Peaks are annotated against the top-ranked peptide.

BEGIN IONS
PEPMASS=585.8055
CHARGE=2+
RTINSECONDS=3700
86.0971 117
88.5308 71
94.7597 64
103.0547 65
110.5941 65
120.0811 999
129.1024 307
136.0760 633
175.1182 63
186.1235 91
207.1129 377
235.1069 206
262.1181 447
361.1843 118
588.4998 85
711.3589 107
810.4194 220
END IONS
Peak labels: 175.1182 (y1 +R), 810.4194 (y7), 262.1181 (b2 +FN), 361.1843 (b3 +V), 120.0811 (imm F)
Best hit: FNVVAHEAQR 90%
Theoretical neutral mass: 1169.5942 Da
Explained intensity: 46%
Source protein: RS11, ribosomal protein 11 40S small ribosomal subunit (RS11, B8C1P3)
Residues: 145-154
Order not fixed by the main ion series: F1-N2, V4-Q9

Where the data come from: The sample: organism: Thalassiosira pseudonana; strain: CCMP1335; material: whole cells; treatment: zinc added (no cobalt); time: log phase; medium: EDTA-buffered trace metal seawater medium. Proteolytic enzyme: trypsin. The instrument in this experiment was Q Exactive.